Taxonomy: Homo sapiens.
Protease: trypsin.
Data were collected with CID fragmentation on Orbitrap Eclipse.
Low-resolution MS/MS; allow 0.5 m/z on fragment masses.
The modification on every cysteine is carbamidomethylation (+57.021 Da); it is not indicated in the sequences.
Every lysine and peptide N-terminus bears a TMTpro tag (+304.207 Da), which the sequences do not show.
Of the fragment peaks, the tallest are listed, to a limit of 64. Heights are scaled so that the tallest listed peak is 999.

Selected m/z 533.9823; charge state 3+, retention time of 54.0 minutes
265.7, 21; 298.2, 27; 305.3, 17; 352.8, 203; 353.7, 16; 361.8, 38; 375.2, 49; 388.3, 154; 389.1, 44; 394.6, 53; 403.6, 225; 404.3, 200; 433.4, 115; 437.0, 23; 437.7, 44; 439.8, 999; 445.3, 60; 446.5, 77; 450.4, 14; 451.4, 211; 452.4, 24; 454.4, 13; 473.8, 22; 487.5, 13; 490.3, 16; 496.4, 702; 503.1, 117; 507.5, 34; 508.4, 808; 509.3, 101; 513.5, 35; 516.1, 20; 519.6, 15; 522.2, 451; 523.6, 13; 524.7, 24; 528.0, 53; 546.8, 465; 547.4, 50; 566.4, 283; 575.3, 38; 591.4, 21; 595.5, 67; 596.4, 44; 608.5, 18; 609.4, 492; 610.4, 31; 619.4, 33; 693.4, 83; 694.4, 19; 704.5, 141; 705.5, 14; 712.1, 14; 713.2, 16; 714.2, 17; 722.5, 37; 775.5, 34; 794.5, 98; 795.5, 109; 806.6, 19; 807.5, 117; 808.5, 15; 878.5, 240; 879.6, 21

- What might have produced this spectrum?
  GAPYNALTGK
Probability correct: 0.99

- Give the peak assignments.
  451.4 y1; 508.4 y2; 609.4 y3; 722.5 y4; 361.8 y4++; 433.4 b2; 693.4 b4; 807.5 b5; 404.3 b5++; 878.5 b6; 439.8 b6++; 496.4 b7++; 546.8 b8++; 591.4 y3-H2O; 704.5 y4-H2O; 775.5 y5-H2O; 388.3 y5-H2O++; 566.4 b9-H2O++; 452.4 y1 13C; 509.3 y2 13C; 610.4 y3 13C; 694.4 b4 13C; 705.5 y4-H2O 13C; 808.5 b5 13C; 879.6 b6 13C